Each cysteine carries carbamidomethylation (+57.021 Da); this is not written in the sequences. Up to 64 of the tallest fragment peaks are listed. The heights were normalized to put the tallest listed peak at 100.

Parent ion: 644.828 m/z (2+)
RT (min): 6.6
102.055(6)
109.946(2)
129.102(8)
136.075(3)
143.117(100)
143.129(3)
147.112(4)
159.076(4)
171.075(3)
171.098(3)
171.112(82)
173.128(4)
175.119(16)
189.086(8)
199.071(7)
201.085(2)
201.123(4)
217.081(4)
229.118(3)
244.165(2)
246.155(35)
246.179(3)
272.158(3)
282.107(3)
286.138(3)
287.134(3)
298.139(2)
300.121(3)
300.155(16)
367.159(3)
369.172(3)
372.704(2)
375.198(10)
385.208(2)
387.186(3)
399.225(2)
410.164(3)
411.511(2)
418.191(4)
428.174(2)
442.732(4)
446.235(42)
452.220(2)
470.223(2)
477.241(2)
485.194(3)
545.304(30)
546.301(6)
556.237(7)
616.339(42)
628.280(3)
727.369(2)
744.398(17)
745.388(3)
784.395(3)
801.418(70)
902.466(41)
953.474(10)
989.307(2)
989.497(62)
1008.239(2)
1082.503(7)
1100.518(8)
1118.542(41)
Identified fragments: 175.119 = y(1) | 246.155 = y(2) | 375.198 = y(3) | 446.235 = y(4) | 545.304 = y(5) | 616.339 = y(6) | 744.398 = y(7) | 372.704 = y(7)++ | 801.418 = y(8) | 902.466 = y(9) | 989.497 = y(10) | 1118.542 = y(11) | 171.112 = b(2) | 300.155 = b(3) | 387.186 = b(4) | 727.369 = y(7)-NH3 | 784.395 = y(8)-NH3 | 442.732 = y(9)-H2O++ | 369.172 = b(4)-H2O | 470.223 = b(5)-H2O | 143.117 = a(2) | 272.158 = a(3) | 159.076 = internal TG | 171.075 = internal ST-H2O | 189.086 = internal ST | 199.071 = internal ES-H2O | 201.085 = internal AE | 201.123 = internal VE-CO | 217.081 = internal ES | 229.118 = internal VE | 287.134 = internal TGQ | 102.055 = imm E
Peptide: AVESTGQAVAEAR
Chance of being right: 99%
Modified residues: none
Monoisotopic mass: 1287.6419 Da
Intensity explained: 85%
Bonds covered: 11 of 12
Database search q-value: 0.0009
Protein match: Major vault protein beta (mvpB, P54659)
Protein positions: 701-713
Taxon: Dictyostelium discoideum
Measured neutral mass: 1287.641 Da
Residues the ladder does not order: A1-V2

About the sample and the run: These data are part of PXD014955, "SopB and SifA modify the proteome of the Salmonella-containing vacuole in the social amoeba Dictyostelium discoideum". The study covers Dictyostelium discoideum and Salmonella enterica subsp. enterica serovar Typhimurium str. 14028S. Sample conditions: fraction: gel slice 3. The digest was prepared with trypsin. The spectra come from Q Exactive, and fragmentation was by HCD.